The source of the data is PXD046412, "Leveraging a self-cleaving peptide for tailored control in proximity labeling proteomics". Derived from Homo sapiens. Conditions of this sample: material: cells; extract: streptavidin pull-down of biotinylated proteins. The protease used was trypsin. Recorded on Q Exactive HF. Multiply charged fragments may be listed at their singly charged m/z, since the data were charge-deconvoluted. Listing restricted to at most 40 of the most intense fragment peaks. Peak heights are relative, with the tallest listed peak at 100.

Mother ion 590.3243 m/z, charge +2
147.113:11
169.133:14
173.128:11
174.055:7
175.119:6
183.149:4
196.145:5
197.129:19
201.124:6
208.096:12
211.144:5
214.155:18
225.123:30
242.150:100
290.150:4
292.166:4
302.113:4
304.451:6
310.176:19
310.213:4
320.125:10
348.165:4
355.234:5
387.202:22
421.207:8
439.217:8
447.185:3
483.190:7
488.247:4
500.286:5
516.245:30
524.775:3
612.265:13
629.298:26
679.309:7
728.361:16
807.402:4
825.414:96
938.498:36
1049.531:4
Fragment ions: 147.11 = y1 | 169.13 = int(PV-CO) | 183.15 = int(LP-CO) | 197.13 = int(PV) | 211.14 = int(LP) | 214.16 = a2 | 225.12 = b2-NH3 | 242.15 = b2 | 290.15 = int(VW[Trp->Kynurenin]) | 292.17 = y2-H2O | 302.11 = int(W[Trp->Kynurenin]E-H2O) | 310.18 = y2 | 310.21 = int(LPV) | 320.13 = int(W[Trp->Kynurenin]E) | 355.23 = b3 | 387.20 = int(PVW[Trp->Kynurenin]) | 421.21 = y3-H2O | 439.22 = y3 | 483.19 = int(W[Trp->Kynurenin]EY) | 500.29 = int(LPVW[Trp->Kynurenin]) | 516.25 = int(PVW[Trp->Kynurenin]E) | 524.78 = y8-H2O^2 | 612.27 = y4-NH3 | 629.30 = y4 | 679.31 = int(PVW[Trp->Kynurenin]EY) | 728.36 = y5 | 807.40 = y6-H2O | 825.41 = y6 | 938.50 = y7 | 1049.53 = y8-NH3
Peptide call: LQLPVW[Trp->Kynurenin]EYK
ID confidence: 0.90
Modified residues: oxidation to kynurenine on W6 | Theoretical neutral mass: 1178.6336 Da | Error: +0.4 ppm | Matched intensity: 89% | Bonds covered: 7 of 8 | Protein match: ATP-dependent RNA helicase DHX15 (DHX15, O43143) | Position in protein: 135-143 | Species: Homo sapiens | Order not fixed by the main ion series: L1-Q2